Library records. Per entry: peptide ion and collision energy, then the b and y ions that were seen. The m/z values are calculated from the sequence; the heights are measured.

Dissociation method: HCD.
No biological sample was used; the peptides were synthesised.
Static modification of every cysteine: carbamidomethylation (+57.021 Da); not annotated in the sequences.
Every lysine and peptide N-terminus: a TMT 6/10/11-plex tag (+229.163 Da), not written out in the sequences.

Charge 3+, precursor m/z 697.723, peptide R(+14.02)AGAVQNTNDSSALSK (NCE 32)
288.6996 1 (y3^2), 349.7292 3 (b5^2), 376.2757 24 (y1), 400.2870 1 (b1), 413.7585 15 (b6^2), 463.3078 84 (y2)
470.7799 24 (b7^2), 521.3038 25 (b8^2), 576.3918 58 (y3), 578.3253 25 (b9^2), 599.3827 2 (b4), 635.8387 100 (b10^2)
647.4290 41 (y4), 679.3547 40 (b11^2), 697.3597 33 (y11^2), 722.8707 40 (b12^2), 734.4610 36 (y5), 758.3893 40 (b13^2)
814.9313 17 (b14^2), 821.4930 38 (y6), 826.5096 9 (b6), 858.4473 6 (b15^2), 936.5200 16 (y7), 940.5526 6 (b7)
1041.6002 4 (b8), 1050.5629 14 (y8), 1151.6106 4 (y9), 1155.6432 2 (b9), 1265.6534 3 (y10), 1270.6702 4 (b10)
1515.7712 2 (b13)

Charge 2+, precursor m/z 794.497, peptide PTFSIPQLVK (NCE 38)
376.2757 56 (y1), 428.2707 15 (b2), 475.3441 20 (y2), 575.3391 19 (b3), 588.4282 15 (y3), 662.3711 65 (b4)
716.4868 4 (y4), 775.4551 48 (b5), 813.5396 100 (y5), 926.6236 6 (y6), 1000.5665 8 (b7), 1013.6556 7 (y7)
1113.6505 6 (b8), 1160.7241 3 (y8), 1212.7190 5 (b9), 1261.7717 2 (y9)

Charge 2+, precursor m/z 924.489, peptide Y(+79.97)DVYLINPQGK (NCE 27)
376.2757 18 (y1), 433.2972 27 (y2), 473.1999 9 (b1), 561.3558 4 (y3), 588.2268 43 (b2), 658.4086 100 (y4)
687.2952 27 (b3), 772.4515 88 (y5), 850.3586 36 (b4), 885.5355 33 (y6), 963.4426 42 (b5), 998.6196 25 (y7)
1076.5267 65 (b6), 1161.6830 18 (y8), 1190.5696 62 (b7), 1260.7513 27 (y9), 1375.7783 5 (y10), 1415.6809 11 (b9)